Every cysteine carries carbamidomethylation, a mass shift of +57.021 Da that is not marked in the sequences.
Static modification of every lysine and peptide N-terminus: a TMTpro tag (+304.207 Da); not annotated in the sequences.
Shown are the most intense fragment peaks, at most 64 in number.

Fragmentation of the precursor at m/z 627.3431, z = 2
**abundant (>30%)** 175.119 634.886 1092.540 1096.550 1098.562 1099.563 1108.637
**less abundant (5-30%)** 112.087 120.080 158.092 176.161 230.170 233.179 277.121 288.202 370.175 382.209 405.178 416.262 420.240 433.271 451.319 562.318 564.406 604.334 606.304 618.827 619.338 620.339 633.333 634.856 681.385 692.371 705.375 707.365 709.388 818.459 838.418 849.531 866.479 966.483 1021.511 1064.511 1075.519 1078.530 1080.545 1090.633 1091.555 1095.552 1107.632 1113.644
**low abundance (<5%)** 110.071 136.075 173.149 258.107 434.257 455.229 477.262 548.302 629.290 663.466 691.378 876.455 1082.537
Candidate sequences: {"QEFEQLR": 0.98}
Mods: only the fixed ones; Calculated mass: 1252.6736 Da; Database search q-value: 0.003; Taxon: Homo sapiens
Ion assignments: 112.087 (imm. R-NH3) | 120.080 (imm. F) | 158.092 (y1-NH3) | 175.119 (y1) | 288.202 (y2) | 405.178 (int. FEQ) | 416.262 (y3) | 433.271 (b1) | 562.318 (b2) | 618.827 (prec-NH3^2) | 681.385 (a3) | 691.378 (b3-H2O) | 692.371 (y5) | 709.388 (b3) | 838.418 (b4) | 966.483 (b5)

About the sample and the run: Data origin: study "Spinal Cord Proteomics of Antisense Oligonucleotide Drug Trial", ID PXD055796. Sample organism: Homo sapiens. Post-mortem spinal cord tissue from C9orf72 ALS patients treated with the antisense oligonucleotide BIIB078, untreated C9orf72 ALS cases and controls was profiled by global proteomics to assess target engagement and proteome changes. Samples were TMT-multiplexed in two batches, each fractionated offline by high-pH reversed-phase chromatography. Conditions of this sample: run type: fraction series; material: spinal cord tissue; extract: high-pH reversed-phase peptide fraction; fraction: 49. Digestion of the proteins employed trypsin. These are HCD spectra acquired on Orbitrap Astral.